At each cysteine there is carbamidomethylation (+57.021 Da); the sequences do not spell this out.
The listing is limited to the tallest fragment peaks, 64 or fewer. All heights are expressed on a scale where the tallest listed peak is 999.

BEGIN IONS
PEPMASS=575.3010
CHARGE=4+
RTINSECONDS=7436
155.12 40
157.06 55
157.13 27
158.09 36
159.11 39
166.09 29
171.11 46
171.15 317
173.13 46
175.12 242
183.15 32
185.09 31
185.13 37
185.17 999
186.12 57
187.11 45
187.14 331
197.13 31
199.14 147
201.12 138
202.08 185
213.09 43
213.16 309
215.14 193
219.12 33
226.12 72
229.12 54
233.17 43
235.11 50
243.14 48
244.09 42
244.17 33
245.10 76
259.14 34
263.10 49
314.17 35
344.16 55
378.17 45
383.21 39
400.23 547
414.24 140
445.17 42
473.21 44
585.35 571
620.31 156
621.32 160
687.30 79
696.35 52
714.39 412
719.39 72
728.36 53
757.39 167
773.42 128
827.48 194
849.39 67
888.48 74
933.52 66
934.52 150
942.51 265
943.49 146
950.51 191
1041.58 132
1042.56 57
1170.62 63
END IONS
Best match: IVSNENKPM(ox)VEVDIEGKPQR [99%]
Formula: C97H164N28O34S
Monoisotopic mass: 2297.1685 Da
Mass error: +2.8 ppm
Matched intensity: 63%
Bond coverage: 11 of 19
Source protein: Heat shock protein/chaperone (hsp70_4, B8BWB9)
Residues: 108-127
Interpreted peaks: y1-NH3 at 158.09, internal-VS-CO at 159.11, y1 at 175.12, a2 at 185.17, internal-GK at 186.12, internal-VS at 187.11, internal-VE-CO at 201.12, internal-SN at 202.08, b2 at 213.16, internal-PQ at 226.12, internal-VE at 229.12, internal-NK at 243.14, internal-NE at 244.09, internal-PM(ox) at 245.10, internal-PM(ox)V at 344.16, y3-NH3 at 383.21, y3 at 400.23, b4 at 414.24, internal-PM(ox)VE at 473.21, y5 at 585.35, b11-H2O++ at 620.31, y6 at 714.39, y13++ at 757.39, y7 at 827.48, y8 at 942.51, y9 at 1041.58, y10 at 1170.62

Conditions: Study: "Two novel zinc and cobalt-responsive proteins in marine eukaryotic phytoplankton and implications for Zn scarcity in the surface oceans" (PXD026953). Sample conditions: organism: Thalassiosira pseudonana; strain: CCMP1335; material: whole cells; treatment: cobalt added (no zinc); time: log phase; medium: EDTA-buffered trace metal seawater medium. The sample was digested using trypsin. Acquisition was done on Q Exactive.